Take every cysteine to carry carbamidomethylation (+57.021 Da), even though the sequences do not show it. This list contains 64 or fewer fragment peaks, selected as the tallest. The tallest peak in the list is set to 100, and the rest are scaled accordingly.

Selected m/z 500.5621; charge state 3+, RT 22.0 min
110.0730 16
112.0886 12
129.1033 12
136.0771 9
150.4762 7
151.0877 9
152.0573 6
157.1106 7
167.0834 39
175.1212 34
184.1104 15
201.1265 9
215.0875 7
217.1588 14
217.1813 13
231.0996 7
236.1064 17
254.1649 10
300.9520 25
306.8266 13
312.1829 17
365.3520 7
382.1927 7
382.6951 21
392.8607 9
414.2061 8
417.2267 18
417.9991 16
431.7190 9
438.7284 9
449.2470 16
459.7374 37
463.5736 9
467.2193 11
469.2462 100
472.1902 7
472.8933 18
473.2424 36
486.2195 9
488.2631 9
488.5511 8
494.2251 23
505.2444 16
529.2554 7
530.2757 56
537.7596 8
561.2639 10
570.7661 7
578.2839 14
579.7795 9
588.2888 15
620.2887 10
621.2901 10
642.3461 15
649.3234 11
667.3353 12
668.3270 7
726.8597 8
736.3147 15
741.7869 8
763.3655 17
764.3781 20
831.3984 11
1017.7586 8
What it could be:
1. QMTEM[Oxidation]VNAEHHR picked at isotope +1 (confidence 70%)
2. EMTEM[Oxidation]VNAEHHR (confidence 20%)
Fragment matches under the best match:
- immonium H, 110.0730
- immonium R-NH3, 112.0886
- y1-H2O+, 157.1106
- y1+, 175.1212
- y2+, 312.1829
- y6++, 382.1927
- y6++ iso1, 382.6951
- int VNAE, 414.2061
- y7++, 431.7190
- y3+, 449.2470
- b4-H2O+, 472.1902
- y8-CH4SO++, 473.2424
- prec-H2O+++, 494.2251
- y8++, 505.2444
- y4-NH3+, 561.2639
- y4+, 578.2839
- y10-CH4SO++, 588.2888
- y10++, 620.2887
- y5+, 649.3234
- b6+, 736.3147
- y6+, 763.3655

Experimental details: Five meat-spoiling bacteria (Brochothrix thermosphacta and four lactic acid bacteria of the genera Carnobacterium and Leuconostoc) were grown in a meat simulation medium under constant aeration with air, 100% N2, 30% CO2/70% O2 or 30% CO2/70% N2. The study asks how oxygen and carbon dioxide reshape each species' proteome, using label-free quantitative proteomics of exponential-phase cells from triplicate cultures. The sample: material: bacterial cells; medium: meat simulation medium; time: exponential growth phase. The enzyme used for digestion was trypsin. The mass spectrometer used was Q Exactive HF-X, with HCD as the fragmentation method.